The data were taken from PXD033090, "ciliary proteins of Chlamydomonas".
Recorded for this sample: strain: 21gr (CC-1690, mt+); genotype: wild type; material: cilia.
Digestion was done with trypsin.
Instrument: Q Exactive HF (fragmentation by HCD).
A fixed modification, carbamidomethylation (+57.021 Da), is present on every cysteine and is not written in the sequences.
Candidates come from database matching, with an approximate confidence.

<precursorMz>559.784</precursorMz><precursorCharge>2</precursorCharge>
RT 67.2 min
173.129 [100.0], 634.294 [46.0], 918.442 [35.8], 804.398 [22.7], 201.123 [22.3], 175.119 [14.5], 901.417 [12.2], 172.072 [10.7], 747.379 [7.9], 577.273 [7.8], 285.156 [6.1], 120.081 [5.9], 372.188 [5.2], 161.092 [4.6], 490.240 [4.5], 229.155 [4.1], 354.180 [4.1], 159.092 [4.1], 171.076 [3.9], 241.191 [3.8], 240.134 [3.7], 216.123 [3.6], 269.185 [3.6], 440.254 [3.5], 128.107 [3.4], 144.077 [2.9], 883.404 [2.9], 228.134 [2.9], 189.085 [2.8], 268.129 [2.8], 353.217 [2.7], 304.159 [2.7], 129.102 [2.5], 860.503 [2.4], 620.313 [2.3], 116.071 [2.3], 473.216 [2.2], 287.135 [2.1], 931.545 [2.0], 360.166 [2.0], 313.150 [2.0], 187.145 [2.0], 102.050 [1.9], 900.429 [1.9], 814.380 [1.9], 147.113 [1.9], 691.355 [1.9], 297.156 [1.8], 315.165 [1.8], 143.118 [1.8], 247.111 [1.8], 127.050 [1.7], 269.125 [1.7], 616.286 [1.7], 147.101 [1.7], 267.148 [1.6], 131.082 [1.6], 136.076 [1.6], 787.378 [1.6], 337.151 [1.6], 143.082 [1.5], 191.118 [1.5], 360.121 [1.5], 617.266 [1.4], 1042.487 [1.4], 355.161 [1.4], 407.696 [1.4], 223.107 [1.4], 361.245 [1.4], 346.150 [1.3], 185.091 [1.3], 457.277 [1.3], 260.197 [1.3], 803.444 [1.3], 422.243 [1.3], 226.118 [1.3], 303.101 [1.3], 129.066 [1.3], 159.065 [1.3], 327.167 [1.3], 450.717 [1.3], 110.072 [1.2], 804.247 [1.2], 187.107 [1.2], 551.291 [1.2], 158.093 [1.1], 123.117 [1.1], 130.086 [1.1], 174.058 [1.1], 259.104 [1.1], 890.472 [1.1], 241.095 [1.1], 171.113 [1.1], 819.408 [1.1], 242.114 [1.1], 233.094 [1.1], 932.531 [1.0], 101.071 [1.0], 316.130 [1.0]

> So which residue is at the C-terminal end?
R, arginine.

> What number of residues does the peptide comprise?
10 amino acid residues.

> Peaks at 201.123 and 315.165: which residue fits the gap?
gap=114.042; residue=asparagine (N); residue mass=114.043

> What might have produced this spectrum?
{"SLNGLGSWER": 0.99}

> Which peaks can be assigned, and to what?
[(175.119, "y1 +R"), (304.159, "y2 +E"), (490.240, "y3 +W"), (577.273, "y4 +S"), (634.294, "y5 +G"), (747.379, "y6 +L"), (804.398, "y7 +G"), (918.442, "y8 +N"), (201.123, "b2 +SL"), (315.165, "b3 +N"), (372.188, "b4 +G"), (158.093, "y1-NH3"), (287.135, "y2-NH3"), (473.216, "y3-NH3"), (616.286, "y5-H2O"), (617.266, "y5-NH3"), (787.378, "y7-NH3"), (900.429, "y8-H2O"), (901.417, "y8-NH3"), (450.717, "y8-H2O²⁺"), (297.156, "b3-H2O"), (354.180, "b4-H2O"), (355.161, "b4-NH3"), (173.129, "a2"), (143.118, "internal GL-CO"), (144.077, "internal NG-CO"), (171.113, "internal GL"), (172.072, "internal NG"), (228.134, "internal LN"), (285.156, "internal LNG"), (316.130, "internal WE"), (159.092, "immonium W")]